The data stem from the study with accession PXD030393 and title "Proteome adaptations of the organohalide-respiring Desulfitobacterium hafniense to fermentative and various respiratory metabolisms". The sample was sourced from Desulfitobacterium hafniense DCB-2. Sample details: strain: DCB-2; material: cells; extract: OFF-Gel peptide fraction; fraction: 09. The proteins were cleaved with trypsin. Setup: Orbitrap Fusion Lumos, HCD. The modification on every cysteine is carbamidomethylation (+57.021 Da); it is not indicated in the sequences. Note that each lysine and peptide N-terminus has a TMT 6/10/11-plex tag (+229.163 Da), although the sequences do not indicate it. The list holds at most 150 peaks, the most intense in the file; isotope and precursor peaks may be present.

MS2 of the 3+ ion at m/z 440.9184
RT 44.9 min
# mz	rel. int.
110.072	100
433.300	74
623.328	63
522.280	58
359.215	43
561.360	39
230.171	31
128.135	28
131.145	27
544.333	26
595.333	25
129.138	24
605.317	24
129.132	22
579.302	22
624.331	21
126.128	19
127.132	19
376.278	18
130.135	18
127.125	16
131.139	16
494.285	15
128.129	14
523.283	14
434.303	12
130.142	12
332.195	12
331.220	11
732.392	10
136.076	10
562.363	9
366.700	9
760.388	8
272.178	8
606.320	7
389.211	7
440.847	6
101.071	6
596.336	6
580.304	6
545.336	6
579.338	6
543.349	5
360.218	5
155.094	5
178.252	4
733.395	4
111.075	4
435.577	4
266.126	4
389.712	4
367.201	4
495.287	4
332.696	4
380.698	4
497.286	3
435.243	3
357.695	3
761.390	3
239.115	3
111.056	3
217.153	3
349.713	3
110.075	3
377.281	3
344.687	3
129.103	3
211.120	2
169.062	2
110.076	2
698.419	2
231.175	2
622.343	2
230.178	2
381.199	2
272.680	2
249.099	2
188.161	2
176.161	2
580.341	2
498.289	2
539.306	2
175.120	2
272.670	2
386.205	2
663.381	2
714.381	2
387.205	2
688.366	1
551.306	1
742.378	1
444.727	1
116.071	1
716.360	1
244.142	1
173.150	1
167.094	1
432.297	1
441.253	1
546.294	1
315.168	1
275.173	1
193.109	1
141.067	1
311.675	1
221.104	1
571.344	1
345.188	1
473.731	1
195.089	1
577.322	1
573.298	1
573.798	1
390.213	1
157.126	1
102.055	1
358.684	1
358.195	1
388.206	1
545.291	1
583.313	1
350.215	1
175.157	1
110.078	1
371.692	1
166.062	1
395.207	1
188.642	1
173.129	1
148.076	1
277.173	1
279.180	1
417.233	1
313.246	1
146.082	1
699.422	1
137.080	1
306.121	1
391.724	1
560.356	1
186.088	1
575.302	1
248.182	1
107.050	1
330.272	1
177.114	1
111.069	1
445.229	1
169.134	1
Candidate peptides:
1) EYTHQGK (99%)
Calculated mass: 1319.7239 Da; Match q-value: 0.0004; Organism: Desulfitobacterium hafniense; Stretches of unproven order: none
Ions assigned: imm Q 101.07 | imm E 102.06 | imm H 110.07 | reporter ion 126.13 | reporter ion 127.13 | reporter ion 127.13 | reporter ion 128.13 | reporter ion 128.14 | reporter ion 129.13 | reporter ion 129.14 | reporter ion 130.14 | reporter ion 130.14 | reporter ion 131.14 | reporter ion 131.15 | imm Y 136.08 | imm Y+i 137.08 | QG internal 186.09 | y1^2 188.64 | TH-CO internal 211.12 | y2^2 217.15 | TH-H2O internal 221.10 | whole tag 230.17 | whole tag+i 231.18 | TH internal 239.12 | HQ internal 266.13 | y3-NH3^2 272.67 | a1 331.22 | y4^2 349.71 | y4^2+i 350.22 | b1 359.22 | b1+i 360.22 | b4-H2O^2 371.69 | y1 376.28 | y1+i 377.28 | b4^2 380.70 | b4^2+i 381.20 | y5-NH3^2 391.72 | y2 433.30 | y2+i 434.30 | parent-NH3^3 435.24 | parent-NH3^3+i 435.58 | b5^2 444.73 | b5^2+i 445.23 | a2 494.29 | a2+i 495.29 | b2 522.28 | b2+i 523.28 | y3-H2O 543.35 | y3-NH3 544.33 | y3-NH3+i 545.34 | y3 561.36 | y3+i 562.36 | a3 595.33 | a3+i 596.34 | b3-H2O 605.32 | b3-H2O+i 606.32 | b3 623.33 | b3+i 624.33 | y4 698.42 | y4+i 699.42 | a4 732.39 | a4+i 733.40 | b4-H2O 742.38 | b4 760.39 | b4+i 761.39